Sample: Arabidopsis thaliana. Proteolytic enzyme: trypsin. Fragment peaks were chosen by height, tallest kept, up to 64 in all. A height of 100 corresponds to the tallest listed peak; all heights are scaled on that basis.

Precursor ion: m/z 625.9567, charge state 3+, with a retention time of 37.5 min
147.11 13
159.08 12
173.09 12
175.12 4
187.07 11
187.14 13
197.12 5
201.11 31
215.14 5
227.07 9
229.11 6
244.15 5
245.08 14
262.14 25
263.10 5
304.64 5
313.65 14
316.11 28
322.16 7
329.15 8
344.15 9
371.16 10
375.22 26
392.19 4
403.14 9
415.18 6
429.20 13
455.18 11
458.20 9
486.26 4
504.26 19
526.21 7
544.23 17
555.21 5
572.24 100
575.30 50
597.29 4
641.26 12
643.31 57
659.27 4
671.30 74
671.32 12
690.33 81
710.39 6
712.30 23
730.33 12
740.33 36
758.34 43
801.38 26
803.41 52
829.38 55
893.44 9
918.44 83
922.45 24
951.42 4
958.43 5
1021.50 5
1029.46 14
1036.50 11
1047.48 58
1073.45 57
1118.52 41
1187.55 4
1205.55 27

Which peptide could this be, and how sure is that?
1) GRDENVSAEDLDAELDK, firm

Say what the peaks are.
| m/z | ion |
|---|---|
| 147.11 | y1 |
| 159.08 | internal SA |
| 187.07 | internal DA |
| 227.07 | internal DE-H2O |
| 245.08 | internal DE |
| 262.14 | y2 |
| 316.11 | internal AED |
| 329.15 | b3 |
| 344.15 | internal DLD |
| 371.16 | b7-NH3(2+) |
| 375.22 | y3 |
| 403.14 | internal SAED |
| 415.18 | internal DLDA |
| 429.20 | internal AEDL |
| 458.20 | b4 |
| 486.26 | y4-H2O |
| 504.26 | y4 |
| 555.21 | b5-NH3 |
| 572.24 | b5 |
| 575.30 | y5 |
| 643.31 | a6 |
| 671.32 | b6 |
| 690.33 | y6 |
| 740.33 | b7-H2O |
| 758.34 | b7 |
| 801.38 | a8 |
| 803.41 | y7 |
| 829.38 | b8 |
| 918.44 | y8 |
| 1029.46 | y9-H2O |
| 1047.48 | y9 |
| 1073.45 | b10 |
| 1118.52 | y10 |
| 1187.55 | y11-H2O |
| 1205.55 | y11 |

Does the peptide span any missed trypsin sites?
1, C-terminal to R2.

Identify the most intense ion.
For m/z 572.24, the assignment is b5: the first 5 residues (GRDEN), charge 1+.